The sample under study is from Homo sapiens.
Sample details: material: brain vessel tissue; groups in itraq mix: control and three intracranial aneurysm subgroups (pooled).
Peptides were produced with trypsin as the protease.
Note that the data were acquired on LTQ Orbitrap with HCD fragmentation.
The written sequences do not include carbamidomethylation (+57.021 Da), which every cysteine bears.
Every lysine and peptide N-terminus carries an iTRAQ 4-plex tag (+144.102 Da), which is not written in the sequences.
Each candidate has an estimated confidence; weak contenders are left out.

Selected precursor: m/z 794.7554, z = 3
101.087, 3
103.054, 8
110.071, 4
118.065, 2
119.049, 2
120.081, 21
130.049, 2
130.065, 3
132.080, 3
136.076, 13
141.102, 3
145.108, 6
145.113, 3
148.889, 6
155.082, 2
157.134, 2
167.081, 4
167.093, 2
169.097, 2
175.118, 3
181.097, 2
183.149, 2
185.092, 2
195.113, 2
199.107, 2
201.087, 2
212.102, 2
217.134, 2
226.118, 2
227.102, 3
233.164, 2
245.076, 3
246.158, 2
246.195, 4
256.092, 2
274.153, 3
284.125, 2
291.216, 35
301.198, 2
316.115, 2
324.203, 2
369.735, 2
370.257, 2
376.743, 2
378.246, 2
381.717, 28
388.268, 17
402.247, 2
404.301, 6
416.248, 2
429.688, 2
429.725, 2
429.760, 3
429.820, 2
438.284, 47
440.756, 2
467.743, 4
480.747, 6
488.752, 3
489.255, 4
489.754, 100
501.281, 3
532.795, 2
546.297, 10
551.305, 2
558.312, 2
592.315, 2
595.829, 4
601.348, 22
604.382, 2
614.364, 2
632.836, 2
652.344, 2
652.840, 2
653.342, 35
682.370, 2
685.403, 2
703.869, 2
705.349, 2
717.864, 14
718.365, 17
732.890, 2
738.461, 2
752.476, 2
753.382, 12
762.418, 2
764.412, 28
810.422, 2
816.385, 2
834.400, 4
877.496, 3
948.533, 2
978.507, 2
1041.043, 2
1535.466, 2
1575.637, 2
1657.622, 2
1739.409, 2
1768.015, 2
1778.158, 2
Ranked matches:
1. ETKDTDIVDEAIYYFK 99%
Modified residues: only the fixed ones | Precursor mass error: +3.2 ppm | Share of listed intensity explained: 68% | Bonds covered: 13 of 15 | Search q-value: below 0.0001 | Source protein: Actin-related protein 2/3 complex subunit 3 (ARPC3, O15145) | Residues: 35-50 | Neutral mass: 2381.244 Da
Assignments:
291.216 → y1
438.284 → y2
601.348 → y3
764.412 → y4
877.496 → y5
948.533 → y6
274.153 → b1
324.203 → b3^2
762.418 → b4
381.717 → b4^2
978.507 → b6
489.754 → b6^2
546.297 → b7^2
595.829 → b8^2
653.342 → b9^2
717.864 → b10^2
753.382 → b11^2
480.747 → b6-18^2
246.158 → a1
201.087 → int(EA)
245.076 → int(DE)
316.115 → int(DEA)
120.081 → immonium F
136.076 → immonium Y
145.108 → cleaved tag
718.365 → b10^2 13C